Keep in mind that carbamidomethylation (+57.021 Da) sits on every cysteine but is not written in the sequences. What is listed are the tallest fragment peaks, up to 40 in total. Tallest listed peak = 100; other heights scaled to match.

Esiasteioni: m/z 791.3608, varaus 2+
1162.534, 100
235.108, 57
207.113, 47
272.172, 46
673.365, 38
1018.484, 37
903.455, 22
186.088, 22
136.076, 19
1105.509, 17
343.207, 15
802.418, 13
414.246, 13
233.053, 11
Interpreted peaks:
y2 +PR	272.172
y3 +A	343.207
y4 +A	414.246
y7 +STA	673.365
y9 +TE	903.455
y10 +D	1018.484
y11 +S	1105.509
y12 +G	1162.534
b2 +YA	235.108
a2	207.113
int GQ	186.088
immonium Y	136.076
Sequence: YAGQGSDTESTAAAPR
Estimated probability: 99%
Mods: none | Molecular formula: C64H100N20O27 | Calculated mass: 1580.7067 Da | Mass error: +0.2 ppm | Matched intensity: 95% | Bond coverage: 9 of 15 | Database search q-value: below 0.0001 | Source protein: Replication protein, putative (Pden_2912, A1B652) | Residues: 293-308 | Species: Paracoccus denitrificans

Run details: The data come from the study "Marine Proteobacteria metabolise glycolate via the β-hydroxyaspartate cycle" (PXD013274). Sample species: Paracoccus denitrificans PD1222. The study asks how marine Proteobacteria assimilate glyoxylate derived from glycolate, and proposes the β-hydroxyaspartate cycle. The proteome of Paracoccus denitrificans grown on glycolate was compared with growth on succinate, with four replicate cultures per carbon source. Conditions of this sample: strain: PD1222; material: cells; time: mid-exponential phase; extract: SDS lysate, tryptic peptides (SP3). The peptides come from proteins digested with trypsin. Mass spectrometer used: Q Exactive.